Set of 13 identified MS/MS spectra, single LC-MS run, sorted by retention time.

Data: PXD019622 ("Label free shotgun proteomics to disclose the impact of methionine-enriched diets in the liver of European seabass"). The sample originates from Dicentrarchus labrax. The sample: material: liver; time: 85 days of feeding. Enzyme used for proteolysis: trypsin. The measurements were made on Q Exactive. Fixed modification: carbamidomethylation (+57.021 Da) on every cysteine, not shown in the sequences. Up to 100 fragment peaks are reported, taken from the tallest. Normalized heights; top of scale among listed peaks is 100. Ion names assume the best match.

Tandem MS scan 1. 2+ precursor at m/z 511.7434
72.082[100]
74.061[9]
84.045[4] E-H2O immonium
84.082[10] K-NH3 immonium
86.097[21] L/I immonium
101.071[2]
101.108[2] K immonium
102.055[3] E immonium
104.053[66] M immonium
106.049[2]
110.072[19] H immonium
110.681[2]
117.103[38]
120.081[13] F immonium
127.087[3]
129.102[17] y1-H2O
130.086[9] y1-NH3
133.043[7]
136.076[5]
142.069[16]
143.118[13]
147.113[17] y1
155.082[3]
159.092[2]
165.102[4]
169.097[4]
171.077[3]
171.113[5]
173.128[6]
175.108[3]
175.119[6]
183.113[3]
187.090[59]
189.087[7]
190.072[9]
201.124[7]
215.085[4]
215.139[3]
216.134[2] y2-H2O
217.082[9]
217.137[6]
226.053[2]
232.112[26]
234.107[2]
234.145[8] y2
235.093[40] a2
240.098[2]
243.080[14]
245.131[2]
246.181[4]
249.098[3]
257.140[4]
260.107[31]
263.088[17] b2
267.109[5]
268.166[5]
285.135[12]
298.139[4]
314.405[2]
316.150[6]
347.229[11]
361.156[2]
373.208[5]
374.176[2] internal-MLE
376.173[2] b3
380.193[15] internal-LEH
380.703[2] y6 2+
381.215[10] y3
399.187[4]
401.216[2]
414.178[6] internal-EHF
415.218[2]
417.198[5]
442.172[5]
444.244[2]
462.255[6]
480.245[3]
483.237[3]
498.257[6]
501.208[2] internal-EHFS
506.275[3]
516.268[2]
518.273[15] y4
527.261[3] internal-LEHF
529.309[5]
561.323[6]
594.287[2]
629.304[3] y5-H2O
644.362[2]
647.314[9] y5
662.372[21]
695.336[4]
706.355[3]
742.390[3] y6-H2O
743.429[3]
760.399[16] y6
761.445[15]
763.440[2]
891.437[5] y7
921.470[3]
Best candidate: MMLEHFSK (very strong)
Share of listed intensity explained: 37%
Cleavages seen: 7 of 7
Protein: Glutathione S-transferase omega (LOC127349731, A0A8C4HHN9)
Position in protein: 113-120
Protein's organism: Dicentrarchus labrax
Measured neutral mass: 1021.472 Da

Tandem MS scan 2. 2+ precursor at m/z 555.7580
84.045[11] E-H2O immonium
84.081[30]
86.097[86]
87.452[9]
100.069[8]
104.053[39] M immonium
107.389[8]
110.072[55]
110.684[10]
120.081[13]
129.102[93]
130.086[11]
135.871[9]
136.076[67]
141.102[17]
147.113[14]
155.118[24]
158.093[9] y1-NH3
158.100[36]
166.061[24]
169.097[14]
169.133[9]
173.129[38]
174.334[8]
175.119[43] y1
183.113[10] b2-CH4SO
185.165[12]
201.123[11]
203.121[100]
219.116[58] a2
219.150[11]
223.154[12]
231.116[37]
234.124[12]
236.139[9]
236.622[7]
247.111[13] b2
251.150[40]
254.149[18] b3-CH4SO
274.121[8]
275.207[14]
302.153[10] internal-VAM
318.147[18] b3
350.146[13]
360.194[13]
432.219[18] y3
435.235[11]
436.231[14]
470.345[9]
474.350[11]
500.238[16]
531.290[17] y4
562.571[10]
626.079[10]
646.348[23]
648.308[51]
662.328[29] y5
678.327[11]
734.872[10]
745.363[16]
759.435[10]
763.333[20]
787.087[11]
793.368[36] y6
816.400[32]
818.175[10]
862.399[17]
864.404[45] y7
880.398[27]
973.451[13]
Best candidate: M(ox)VAMMVQER (very strong)
Share of listed intensity explained: 24%
Cleavages seen: 6 of 8
Protein: Alpha-aminoadipic semialdehyde dehydrogenase (aldh7a1, A0A8P4GDB5)
Position in protein: 284-292
Protein's organism: Dicentrarchus labrax
Measured neutral mass: 1109.501 Da

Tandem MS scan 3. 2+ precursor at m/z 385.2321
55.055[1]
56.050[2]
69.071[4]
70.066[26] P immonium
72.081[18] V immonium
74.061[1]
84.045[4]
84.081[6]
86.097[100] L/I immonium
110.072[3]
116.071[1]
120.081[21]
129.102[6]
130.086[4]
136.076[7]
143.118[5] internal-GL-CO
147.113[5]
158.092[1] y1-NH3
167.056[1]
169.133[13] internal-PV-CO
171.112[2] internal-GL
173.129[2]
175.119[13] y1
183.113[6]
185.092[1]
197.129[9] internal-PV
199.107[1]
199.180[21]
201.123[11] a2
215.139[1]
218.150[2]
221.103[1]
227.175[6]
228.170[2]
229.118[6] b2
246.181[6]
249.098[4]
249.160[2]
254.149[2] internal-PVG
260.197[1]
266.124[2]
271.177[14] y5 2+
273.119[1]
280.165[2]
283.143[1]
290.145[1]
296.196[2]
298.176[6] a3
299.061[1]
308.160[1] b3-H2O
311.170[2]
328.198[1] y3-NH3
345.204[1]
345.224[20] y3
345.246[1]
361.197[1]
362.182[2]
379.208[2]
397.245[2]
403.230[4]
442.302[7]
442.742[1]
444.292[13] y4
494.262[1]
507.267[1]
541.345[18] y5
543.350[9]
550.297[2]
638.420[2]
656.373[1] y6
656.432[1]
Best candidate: IDPVGLR (strong)
Share of listed intensity explained: 61%
Cleavages seen: 5 of 6
Protein: Tripeptidyl-peptidase 2 (tpp2, A0A8C4GJ14)
Position in protein: 600-606
Protein's organism: Dicentrarchus labrax
Measured neutral mass: 768.450 Da

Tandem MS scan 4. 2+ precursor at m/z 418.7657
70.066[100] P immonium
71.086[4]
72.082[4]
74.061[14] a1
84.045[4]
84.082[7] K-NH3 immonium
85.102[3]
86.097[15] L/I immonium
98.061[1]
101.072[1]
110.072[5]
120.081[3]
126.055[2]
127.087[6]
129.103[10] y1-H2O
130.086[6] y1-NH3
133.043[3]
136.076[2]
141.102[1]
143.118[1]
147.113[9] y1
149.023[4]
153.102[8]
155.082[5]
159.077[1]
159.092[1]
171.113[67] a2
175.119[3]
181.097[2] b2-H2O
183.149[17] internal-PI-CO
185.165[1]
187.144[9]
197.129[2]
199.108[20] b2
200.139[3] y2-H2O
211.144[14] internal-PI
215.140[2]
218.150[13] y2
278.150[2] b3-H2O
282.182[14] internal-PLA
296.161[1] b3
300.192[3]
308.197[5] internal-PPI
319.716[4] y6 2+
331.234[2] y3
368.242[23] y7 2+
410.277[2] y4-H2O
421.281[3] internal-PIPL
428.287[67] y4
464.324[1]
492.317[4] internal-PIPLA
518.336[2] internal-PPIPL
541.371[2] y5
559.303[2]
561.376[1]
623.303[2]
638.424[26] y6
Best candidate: TPPIPLAK (very strong)
Share of listed intensity explained: 84%
Cleavages seen: 7 of 7
Protein: Protein disulfide-isomerase A4 (PDIA4, E6ZII6)
Position in protein: 225-232
Protein's organism: Dicentrarchus labrax
Measured neutral mass: 835.517 Da

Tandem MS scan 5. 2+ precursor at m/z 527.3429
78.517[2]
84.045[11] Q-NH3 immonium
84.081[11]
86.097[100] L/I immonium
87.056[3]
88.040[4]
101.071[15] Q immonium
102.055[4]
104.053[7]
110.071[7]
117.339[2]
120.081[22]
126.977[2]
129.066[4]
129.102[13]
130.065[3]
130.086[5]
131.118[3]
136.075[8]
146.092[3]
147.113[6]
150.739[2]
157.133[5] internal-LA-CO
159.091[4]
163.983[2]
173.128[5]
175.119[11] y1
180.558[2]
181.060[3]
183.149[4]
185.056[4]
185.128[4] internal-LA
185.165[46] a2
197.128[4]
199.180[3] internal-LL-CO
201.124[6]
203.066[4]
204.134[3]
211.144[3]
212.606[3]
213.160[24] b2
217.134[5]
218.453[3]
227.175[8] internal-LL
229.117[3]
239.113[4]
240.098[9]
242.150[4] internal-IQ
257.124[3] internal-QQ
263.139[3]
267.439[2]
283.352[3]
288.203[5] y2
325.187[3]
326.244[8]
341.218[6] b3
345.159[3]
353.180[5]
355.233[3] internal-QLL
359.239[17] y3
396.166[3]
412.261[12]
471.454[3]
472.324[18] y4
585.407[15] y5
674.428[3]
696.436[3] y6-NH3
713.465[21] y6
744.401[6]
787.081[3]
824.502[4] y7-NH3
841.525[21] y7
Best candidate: VIQQLLALR (very strong)
Share of listed intensity explained: 59%
Cleavages seen: 7 of 8
Protein: Phosphatidate cytidylyltransferase (cds2, A0A8C4GNL4)
Position in protein: 421-429
Protein's organism: Dicentrarchus labrax
Measured neutral mass: 1052.671 Da

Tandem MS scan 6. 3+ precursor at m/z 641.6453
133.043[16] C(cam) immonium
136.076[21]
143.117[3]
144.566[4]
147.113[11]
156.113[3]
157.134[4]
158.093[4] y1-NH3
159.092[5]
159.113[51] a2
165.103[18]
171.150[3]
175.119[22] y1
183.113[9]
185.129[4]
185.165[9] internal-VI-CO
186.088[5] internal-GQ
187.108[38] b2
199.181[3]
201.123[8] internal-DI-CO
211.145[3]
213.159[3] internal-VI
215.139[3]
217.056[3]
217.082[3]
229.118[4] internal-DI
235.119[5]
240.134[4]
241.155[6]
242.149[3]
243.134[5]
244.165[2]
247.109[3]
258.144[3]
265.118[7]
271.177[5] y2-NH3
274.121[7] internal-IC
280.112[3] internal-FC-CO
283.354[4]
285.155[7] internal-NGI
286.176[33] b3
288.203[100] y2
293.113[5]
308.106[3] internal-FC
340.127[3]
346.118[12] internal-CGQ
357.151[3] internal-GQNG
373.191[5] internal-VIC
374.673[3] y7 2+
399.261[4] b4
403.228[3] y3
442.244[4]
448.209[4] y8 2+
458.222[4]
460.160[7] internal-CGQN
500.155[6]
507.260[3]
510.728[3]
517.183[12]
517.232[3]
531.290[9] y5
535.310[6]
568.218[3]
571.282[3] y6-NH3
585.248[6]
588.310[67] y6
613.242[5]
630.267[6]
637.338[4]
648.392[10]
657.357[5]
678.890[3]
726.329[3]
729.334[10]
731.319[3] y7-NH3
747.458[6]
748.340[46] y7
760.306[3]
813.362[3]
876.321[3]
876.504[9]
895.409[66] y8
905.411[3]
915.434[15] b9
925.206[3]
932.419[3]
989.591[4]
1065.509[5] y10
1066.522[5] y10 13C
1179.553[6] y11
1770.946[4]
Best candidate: SVVICGQNGIFCGGADIR (very strong)
Share of listed intensity explained: 67%
Cleavages seen: 13 of 17
Protein: Peroxisomal bifunctional enzyme (ehhadh, A0A8C4NT06)
Position in protein: 47-64
Protein's organism: Dicentrarchus labrax
Measured neutral mass: 1921.914 Da

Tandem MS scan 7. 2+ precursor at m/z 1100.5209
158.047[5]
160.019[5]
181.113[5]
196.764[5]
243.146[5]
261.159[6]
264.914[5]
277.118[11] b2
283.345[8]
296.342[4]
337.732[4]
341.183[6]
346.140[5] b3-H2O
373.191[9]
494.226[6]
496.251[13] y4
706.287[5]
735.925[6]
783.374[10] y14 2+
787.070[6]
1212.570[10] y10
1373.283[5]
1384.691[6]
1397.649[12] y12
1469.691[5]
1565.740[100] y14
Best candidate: FESSALPAGQQTNLMEYASR (strong)
Share of listed intensity explained: 60%
Cleavages seen: 5 of 19
Protein: Heat shock protein 75 kDa, mitochondrial (trap1, A0A8P4GB56)
Position in protein: 485-504
Protein's organism: Dicentrarchus labrax
Measured neutral mass: 2199.027 Da

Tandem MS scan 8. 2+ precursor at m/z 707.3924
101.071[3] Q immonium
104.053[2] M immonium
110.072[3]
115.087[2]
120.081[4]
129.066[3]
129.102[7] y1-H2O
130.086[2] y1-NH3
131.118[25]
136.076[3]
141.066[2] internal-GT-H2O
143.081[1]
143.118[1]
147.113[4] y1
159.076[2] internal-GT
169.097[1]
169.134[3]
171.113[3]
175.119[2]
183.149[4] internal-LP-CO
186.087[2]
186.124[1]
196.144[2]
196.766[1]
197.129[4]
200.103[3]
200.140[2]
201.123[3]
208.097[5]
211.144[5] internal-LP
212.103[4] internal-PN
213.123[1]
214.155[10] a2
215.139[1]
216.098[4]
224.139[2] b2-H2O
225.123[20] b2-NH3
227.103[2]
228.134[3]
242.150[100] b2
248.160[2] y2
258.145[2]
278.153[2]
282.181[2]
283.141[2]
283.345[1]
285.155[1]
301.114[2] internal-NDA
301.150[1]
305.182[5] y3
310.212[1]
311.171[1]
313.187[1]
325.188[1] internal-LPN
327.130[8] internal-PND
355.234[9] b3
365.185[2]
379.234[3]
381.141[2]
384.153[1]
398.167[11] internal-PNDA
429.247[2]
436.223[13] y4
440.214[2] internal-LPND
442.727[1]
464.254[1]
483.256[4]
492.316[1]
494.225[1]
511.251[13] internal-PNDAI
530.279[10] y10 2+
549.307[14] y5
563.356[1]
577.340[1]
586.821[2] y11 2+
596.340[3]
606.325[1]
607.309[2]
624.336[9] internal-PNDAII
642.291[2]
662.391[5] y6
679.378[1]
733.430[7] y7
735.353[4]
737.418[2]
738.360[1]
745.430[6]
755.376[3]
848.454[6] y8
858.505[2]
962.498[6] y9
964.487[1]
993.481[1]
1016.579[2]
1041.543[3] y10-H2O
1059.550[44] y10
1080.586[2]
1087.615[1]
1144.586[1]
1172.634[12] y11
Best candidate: IQLPNDAIIMGTK (very strong)
Share of listed intensity explained: 69%
Cleavages seen: 11 of 12
Protein: Trans-1,2-dihydrobenzene-1,2-diol dehydrogenase (dhdh.2, A0A8P4K8B3)
Position in protein: 232-244
Protein's organism: Dicentrarchus labrax
Measured neutral mass: 1412.770 Da

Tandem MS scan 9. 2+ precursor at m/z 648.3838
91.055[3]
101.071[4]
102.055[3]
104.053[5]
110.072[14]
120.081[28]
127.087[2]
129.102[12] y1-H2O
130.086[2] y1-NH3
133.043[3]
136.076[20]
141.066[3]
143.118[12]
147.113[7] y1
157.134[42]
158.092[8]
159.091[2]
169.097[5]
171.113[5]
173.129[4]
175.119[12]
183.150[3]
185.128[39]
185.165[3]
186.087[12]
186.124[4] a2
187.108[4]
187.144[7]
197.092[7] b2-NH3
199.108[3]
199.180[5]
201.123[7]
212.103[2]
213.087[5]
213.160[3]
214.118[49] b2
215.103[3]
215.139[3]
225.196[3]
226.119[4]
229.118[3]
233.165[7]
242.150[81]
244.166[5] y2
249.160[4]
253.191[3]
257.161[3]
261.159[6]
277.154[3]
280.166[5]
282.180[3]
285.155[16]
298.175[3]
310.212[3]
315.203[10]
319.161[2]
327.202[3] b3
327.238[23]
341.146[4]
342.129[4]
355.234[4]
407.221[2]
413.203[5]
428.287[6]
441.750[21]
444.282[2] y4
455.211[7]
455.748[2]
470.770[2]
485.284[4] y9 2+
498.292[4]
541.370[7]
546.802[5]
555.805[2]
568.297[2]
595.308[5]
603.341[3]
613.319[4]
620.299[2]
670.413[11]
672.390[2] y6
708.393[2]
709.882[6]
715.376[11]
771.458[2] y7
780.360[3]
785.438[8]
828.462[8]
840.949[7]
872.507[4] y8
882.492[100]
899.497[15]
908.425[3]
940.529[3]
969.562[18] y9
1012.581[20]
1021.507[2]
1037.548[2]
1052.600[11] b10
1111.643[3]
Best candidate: VNIPTVDISLPK (strong)
Share of listed intensity explained: 15%
Cleavages seen: 8 of 11
Protein: Neuroblast differentiation-associated protein AHNAK (A0A8P4GMX4)
Position in protein: 91-102
Protein's organism: Dicentrarchus labrax
Measured neutral mass: 1294.753 Da
Probable co-eluting peptide: NAVLAIYTIYR, 2+, precursor 648.87. Ions: y1 (175.119) | b2 (186.087) | b3 (285.155) | y5 (715.376) | y6 (828.462) | y7 (899.497) | y8 (1012.581) | y9 (1111.643)

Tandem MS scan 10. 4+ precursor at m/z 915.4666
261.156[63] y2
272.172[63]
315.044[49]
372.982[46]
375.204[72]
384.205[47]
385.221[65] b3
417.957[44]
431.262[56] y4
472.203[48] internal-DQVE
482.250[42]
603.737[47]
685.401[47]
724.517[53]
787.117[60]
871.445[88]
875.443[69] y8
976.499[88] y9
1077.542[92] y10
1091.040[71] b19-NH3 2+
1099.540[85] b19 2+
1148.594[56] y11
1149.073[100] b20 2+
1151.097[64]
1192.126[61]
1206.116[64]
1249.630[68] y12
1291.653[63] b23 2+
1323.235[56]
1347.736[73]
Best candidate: RLDQVEQELNELRETEGGTVLTATTSELDGINK (strong)
Share of listed intensity explained: 49%
Cleavages seen: 10 of 32
Protein: Structural maintenance of chromosomes protein (smc3, A0A8C4DIQ9)
Position in protein: 838-870
Protein's organism: Dicentrarchus labrax
Measured neutral mass: 3657.837 Da

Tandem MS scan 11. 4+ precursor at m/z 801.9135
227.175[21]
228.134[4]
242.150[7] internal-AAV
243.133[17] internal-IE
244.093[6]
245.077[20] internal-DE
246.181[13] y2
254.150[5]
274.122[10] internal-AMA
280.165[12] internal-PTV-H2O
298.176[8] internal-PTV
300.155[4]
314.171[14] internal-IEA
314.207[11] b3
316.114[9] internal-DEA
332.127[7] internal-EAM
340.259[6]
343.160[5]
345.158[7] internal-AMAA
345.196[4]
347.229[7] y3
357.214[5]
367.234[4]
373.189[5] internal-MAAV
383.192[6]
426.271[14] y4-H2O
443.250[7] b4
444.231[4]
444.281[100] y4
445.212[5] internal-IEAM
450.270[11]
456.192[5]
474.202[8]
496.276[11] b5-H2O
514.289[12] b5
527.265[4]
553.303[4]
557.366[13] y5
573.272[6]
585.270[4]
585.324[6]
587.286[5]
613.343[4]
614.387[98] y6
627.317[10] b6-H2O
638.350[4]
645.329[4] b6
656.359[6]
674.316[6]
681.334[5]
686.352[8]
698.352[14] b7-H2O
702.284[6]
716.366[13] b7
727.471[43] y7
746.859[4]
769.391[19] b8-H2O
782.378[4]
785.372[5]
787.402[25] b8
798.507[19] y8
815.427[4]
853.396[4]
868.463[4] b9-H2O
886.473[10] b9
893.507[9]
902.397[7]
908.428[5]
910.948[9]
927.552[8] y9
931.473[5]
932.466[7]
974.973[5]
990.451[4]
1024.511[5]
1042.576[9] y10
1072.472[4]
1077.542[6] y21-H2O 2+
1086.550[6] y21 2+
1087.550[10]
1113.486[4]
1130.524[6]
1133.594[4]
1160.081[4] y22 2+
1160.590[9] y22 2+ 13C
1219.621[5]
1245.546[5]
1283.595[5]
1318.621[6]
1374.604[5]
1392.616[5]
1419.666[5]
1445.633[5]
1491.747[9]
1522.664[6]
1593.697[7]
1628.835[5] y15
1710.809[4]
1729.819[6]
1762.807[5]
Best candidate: TVIEAMAAVFGGTQSLHTNSFDEALGLPTVK (very strong)
Share of listed intensity explained: 64%
Cleavages seen: 18 of 30
Protein: Methylmalonyl-CoA mutase, mitochondrial (mmut, A0A8C4I3N6)
Position in protein: 374-404
Protein's organism: Dicentrarchus labrax
Measured neutral mass: 3203.625 Da

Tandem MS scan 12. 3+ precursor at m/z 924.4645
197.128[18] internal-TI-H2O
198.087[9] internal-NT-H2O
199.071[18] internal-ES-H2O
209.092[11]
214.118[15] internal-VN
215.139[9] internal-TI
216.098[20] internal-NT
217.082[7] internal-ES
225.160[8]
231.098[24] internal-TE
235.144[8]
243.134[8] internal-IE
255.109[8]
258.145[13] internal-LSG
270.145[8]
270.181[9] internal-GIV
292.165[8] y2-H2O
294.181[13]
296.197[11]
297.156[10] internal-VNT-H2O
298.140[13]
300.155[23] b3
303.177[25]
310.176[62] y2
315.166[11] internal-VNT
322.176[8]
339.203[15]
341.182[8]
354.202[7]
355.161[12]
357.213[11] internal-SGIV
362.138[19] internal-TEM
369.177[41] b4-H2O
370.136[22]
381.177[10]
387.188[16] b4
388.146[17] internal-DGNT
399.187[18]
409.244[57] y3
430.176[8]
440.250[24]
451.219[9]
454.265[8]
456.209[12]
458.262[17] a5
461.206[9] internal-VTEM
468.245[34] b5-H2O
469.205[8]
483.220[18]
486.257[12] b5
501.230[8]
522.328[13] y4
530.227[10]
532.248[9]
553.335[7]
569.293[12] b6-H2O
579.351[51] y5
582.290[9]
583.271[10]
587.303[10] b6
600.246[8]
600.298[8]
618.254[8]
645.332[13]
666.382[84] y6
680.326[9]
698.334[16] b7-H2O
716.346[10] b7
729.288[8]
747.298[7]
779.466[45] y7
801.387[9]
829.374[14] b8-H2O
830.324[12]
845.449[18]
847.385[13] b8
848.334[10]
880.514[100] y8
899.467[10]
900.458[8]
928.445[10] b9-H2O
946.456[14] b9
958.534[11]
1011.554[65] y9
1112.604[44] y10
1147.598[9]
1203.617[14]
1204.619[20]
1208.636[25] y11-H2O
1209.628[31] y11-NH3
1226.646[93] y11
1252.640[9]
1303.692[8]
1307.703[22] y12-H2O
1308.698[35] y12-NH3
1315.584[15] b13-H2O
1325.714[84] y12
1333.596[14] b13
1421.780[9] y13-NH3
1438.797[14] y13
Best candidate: GIESVTEMVDGNTIVNTMTLSGIVYK (very strong)
Share of listed intensity explained: 71%
Cleavages seen: 19 of 25
Protein: Fatty acid-binding protein, liver (LOC127376399, A0A8P4KIZ9)
Position in protein: 96-121
Protein's organism: Dicentrarchus labrax
Measured neutral mass: 2770.372 Da

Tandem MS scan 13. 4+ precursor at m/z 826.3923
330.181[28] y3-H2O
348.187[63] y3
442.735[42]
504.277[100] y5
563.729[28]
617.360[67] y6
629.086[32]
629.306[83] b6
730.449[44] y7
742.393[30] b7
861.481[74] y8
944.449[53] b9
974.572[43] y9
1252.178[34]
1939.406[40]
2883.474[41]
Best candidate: IACANVLSDLYAMGVTECDNMLMLLGVSNK (strong)
Share of listed intensity explained: 73%
Cleavages seen: 9 of 29
Protein: Selenide, water dikinase 1 (sephs1, A0A8P4G184)
Position in protein: 102-131
Protein's organism: Dicentrarchus labrax
Measured neutral mass: 3301.540 Da